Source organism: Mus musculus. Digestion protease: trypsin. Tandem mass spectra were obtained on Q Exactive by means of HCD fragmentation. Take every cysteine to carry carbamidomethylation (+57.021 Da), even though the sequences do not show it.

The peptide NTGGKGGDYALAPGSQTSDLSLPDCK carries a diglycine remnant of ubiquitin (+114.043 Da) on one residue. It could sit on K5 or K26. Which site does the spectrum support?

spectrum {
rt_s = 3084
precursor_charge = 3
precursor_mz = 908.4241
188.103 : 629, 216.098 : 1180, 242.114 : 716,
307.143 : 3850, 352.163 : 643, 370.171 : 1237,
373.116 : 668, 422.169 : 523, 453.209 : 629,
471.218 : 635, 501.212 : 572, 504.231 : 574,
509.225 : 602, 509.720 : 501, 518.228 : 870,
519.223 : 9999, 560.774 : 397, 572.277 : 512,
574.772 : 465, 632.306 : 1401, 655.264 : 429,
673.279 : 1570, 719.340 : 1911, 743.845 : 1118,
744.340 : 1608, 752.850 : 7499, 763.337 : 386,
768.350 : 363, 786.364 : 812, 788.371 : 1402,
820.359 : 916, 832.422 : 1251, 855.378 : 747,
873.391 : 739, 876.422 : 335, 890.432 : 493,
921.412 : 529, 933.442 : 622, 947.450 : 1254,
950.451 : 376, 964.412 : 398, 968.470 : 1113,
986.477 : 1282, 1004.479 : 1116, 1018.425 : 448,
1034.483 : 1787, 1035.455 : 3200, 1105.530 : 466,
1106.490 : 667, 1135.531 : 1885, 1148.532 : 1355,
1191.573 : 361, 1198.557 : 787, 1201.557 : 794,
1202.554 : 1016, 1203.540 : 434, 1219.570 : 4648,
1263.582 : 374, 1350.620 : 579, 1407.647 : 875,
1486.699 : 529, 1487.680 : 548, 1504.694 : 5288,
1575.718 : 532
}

On the basis of y4 at 519.223, y14²⁺ at 752.850 and y14 at 1504.694, the site that fits is K5, not K26. The residue carrying it is K5: NTGGK[GG]GGDYALAPGSQTSDLSLPDCK.

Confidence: 0.99
Fragment annotation: a2 188.103, b2 216.098, internal PGS 242.114, y2 307.143, internal PGSQ 370.171, internal PDC 373.116, y3 422.169, internal PGSQT 471.218, y4-H2O 501.212, b10-H2O²⁺ 509.225, b10-NH3²⁺ 509.720, b10²⁺ 518.228, y4 519.223, b5 572.277, b11²⁺ 574.772, y5 632.306, y6 719.340, y14-H2O²⁺ 743.845, y14-NH3²⁺ 744.340, y14²⁺ 752.850, b16-NH3²⁺ 786.364, y15²⁺ 788.371, y7 832.422, y8 947.450, b9 964.412, b10-NH3 1018.425, y9 1034.483, b10 1035.455, y10 1135.531, b11 1148.532, a12 1191.573, b12-H2O 1201.557, b12-NH3 1202.554, b12 1219.570, y11 1263.582, y12 1350.620, y13 1407.647, y14-NH3 1487.680, y14 1504.694, y15 1575.718